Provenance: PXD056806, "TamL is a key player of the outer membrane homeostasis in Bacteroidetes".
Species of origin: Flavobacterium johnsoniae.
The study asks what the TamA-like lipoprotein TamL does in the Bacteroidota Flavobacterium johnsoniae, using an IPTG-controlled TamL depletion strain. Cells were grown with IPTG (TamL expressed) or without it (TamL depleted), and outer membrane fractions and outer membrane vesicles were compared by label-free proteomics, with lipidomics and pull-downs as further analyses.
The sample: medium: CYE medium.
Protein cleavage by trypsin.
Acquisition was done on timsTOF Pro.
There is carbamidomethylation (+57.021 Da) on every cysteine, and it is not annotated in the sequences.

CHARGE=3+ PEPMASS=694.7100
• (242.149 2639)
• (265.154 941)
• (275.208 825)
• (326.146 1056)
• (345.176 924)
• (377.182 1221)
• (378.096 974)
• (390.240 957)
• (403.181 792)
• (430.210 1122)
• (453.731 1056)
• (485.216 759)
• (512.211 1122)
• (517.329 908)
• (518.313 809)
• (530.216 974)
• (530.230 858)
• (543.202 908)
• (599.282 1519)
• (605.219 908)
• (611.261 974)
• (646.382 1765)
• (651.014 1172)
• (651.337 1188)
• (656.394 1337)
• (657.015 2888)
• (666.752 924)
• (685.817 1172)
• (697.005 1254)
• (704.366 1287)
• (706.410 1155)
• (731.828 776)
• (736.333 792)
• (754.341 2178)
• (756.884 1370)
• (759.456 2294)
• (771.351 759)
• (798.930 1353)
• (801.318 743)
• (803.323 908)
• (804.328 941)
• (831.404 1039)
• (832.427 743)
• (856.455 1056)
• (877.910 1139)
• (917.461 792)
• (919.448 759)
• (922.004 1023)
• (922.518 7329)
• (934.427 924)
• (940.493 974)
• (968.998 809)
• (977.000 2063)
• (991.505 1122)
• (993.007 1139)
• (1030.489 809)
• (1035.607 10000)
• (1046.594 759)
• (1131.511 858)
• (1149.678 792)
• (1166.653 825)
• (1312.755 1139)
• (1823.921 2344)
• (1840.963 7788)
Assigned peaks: 1035.607 [y8], 1840.963 [y15], 922.518 [y7], 657.015 [y16^3+], 242.149 [b2], 1823.921 [y15-NH3], 759.456 [y6], 754.341 [b7-NH3], 646.382 [y5], 656.394 [y10^2+], 390.240 [internal YLI], 934.427 [b8], 517.329 [y4], 275.208 [y2], 518.313 [y8^2+], 1030.489 [b9-NH3], 771.351 [b7]
Match: LQNDNSVYLIYLEELKK - high, 99%
Theoretical neutral mass: 2081.1045 Da | Share of listed intensity explained: 49% | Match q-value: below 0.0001 | Protein: Transcriptional regulator (Fjoh_2547, A5FGV1) | Location: 174-190 | Taxon: Flavobacterium johnsoniae | Observed mass: 2081.108 Da | Order not shown by the fragments: N3-V7, E14-L15